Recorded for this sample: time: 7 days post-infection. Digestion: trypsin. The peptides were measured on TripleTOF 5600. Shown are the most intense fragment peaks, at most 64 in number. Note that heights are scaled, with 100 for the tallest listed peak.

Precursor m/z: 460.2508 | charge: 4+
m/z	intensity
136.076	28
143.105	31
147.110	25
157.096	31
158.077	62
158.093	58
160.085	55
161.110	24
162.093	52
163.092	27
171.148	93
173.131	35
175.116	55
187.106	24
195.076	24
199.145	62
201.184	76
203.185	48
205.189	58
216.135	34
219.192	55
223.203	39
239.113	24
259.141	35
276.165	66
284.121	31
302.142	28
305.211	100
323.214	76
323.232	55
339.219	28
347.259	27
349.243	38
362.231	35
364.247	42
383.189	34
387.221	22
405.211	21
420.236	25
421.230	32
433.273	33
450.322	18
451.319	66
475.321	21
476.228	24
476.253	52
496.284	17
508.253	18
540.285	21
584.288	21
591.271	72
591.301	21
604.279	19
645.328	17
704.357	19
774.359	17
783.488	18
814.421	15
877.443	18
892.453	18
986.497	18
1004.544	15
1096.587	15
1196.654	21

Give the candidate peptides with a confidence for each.
(itraq8)-VVDSLQTSLDAETR
Reliability: 0.99

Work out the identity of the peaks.
y1-NH3 158.093
y1 175.116
y2-NH3 259.141
y2 276.165
intact tag 305.211
y3 405.211
y4 476.253
y5 591.271
y6 704.357
y7-NH3 774.359
y8 892.453

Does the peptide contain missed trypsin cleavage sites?
There are none.

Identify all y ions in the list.
y1, y2, y3, y4, y5, y6 and y8.

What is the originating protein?
Myosin-7 (MYH7, A0ABI7YM36), residues 1593 to 1606; number of other genes with the same peptide: 1.